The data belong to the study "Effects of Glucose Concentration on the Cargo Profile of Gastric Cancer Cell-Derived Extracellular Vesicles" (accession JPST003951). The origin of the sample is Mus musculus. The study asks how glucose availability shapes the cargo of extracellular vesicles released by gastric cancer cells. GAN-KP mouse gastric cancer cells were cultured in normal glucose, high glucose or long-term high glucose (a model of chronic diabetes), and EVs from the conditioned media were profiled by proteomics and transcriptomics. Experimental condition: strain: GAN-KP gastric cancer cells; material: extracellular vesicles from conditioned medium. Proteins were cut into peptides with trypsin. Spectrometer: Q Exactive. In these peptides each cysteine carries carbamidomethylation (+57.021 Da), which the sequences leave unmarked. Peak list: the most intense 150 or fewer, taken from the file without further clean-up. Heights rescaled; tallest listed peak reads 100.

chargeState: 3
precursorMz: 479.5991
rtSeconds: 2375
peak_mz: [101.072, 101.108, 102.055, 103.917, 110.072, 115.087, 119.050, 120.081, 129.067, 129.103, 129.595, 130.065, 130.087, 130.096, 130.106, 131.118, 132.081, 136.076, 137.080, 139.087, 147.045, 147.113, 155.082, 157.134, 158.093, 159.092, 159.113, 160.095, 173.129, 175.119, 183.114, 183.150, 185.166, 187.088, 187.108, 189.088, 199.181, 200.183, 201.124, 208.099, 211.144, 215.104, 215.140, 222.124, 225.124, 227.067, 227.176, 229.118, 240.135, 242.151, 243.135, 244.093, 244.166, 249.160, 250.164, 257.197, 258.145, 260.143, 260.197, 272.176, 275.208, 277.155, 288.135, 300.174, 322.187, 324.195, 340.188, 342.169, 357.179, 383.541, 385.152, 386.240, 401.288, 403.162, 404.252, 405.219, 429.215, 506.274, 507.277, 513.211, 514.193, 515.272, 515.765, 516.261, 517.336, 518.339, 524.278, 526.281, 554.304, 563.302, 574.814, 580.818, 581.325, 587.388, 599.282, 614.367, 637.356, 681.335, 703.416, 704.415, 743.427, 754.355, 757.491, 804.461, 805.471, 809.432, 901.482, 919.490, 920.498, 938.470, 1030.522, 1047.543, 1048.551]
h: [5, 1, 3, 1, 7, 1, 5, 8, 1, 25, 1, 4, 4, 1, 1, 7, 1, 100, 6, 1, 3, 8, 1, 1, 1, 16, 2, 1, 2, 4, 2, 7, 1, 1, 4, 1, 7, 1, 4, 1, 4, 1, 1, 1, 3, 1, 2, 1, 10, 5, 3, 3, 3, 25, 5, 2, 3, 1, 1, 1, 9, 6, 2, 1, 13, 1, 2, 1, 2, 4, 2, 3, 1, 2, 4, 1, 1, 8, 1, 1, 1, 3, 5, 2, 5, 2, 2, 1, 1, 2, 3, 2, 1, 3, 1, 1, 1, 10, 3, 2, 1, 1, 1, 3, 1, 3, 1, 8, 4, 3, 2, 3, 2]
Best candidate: YLLQDTWLEKK, confident
Mods: none; Bonds covered: 10 of 10; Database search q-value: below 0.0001; Protein: ERO1-like protein alpha (Ero1a, Q8R180); Observed mass: 1435.775 Da
Identified fragments:
- imm. Q, 101.072
- imm. K, 101.108
- imm. E, 102.055
- y1-H2O+, 129.103
- y2-NH3++, 129.595
- y1-NH3+, 130.087
- imm. Y, 136.076
- imm. Y isotope, 137.080
- y1+, 147.113
- imm. W, 159.092
- imm. W isotope, 160.095
- int(LL-CO), 199.181
- int(LL-CO) isotope, 200.183
- int(LE-CO), 215.140
- int(LE-H2O), 225.124
- int(LL), 227.176
- int(EK-H2O), 240.135
- int(LQ), 242.151
- int(LE), 243.135
- int(QD), 244.093
- a2+, 249.160
- a2+ isotope, 250.164
- y2-H2O+, 257.197
- int(EK), 258.145
- y2+, 275.208
- b2+, 277.155
- int(TW), 288.135
- int(LQD), 357.179
- int(DTW-H2O), 385.152
- y3-H2O+, 386.240
- int(DTW), 403.162
- y3+, 404.252
- int(WLE), 429.215
- y8-H2O++, 515.272
- y8-NH3++, 515.765
- y8-NH3++ isotope, 516.261
- y4+, 517.336
- y4+ isotope, 518.339
- y8++, 524.278
- y9++, 580.818
- y9++ isotope, 581.325
- y10++, 637.356
- y5+, 703.416
- y5+ isotope, 704.415
- y6+, 804.461
- y6+ isotope, 805.471
- y7-H2O+, 901.482
- y7+, 919.490
- y7+ isotope, 920.498
- y8-NH3+, 1030.522
- y8+, 1047.543
- y8+ isotope, 1048.551